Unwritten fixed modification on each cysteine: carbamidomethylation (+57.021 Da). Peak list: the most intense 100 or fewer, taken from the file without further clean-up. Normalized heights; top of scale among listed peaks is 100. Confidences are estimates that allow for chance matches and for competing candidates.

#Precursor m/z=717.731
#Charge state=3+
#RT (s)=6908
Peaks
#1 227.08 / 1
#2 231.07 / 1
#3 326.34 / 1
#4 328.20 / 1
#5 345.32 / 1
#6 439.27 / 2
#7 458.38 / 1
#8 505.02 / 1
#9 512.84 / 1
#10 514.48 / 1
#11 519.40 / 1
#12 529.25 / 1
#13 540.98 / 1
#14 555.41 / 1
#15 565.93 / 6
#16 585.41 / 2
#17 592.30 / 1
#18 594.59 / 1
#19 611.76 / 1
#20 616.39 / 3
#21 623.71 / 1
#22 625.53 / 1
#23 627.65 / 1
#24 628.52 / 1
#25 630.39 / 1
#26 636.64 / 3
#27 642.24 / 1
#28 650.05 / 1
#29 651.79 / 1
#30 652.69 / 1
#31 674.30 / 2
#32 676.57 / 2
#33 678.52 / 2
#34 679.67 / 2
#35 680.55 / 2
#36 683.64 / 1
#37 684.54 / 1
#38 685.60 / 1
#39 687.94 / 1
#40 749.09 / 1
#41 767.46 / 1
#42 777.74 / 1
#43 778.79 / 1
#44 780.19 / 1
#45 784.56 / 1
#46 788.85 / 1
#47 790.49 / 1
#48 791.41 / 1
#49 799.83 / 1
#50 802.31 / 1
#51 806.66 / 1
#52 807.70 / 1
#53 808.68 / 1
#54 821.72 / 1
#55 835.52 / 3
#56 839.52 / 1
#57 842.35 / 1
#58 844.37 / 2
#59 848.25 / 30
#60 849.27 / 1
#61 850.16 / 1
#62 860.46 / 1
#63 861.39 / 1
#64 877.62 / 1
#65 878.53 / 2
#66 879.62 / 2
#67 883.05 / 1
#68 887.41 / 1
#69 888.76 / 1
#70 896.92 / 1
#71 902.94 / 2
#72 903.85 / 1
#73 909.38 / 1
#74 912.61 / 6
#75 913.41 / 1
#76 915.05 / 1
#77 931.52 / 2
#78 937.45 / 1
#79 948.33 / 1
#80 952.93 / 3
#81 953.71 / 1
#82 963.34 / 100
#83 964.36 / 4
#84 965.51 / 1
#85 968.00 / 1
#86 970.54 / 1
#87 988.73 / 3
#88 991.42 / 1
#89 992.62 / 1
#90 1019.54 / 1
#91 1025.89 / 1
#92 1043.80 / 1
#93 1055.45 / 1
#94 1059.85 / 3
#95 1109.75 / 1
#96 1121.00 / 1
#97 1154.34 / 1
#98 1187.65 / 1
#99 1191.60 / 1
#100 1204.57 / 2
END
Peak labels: y(15)³⁺ at 565.93, y(15)²⁺ at 848.25, y(16)²⁺ at 912.61, y(17)²⁺ at 963.34
Sequence: LITEPTEIMVSERPPKPLT
Posterior probability: 0.90
Other contenders: n/a
Mods: none | Intensity explained: 56% | Bond coverage: 3 of 18 | Taxon: Bos taurus | Stretches of unproven order: P5-T19

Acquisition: The material is from Bos taurus. SDS lysis, sonication, trypsin digestion on S-Trap filters; nanoUPLC C18 column, 201 min gradient, LTQ Orbitrap XL, DDA with CID top 10; label-free quantification. Recorded for this sample: material: brain cortex; health: healthy; treatment: adult (7-12 years). The digest was prepared with trypsin. Tandem mass spectra were obtained by CID. Fragment masses are of low resolution, good to about 0.5 m/z.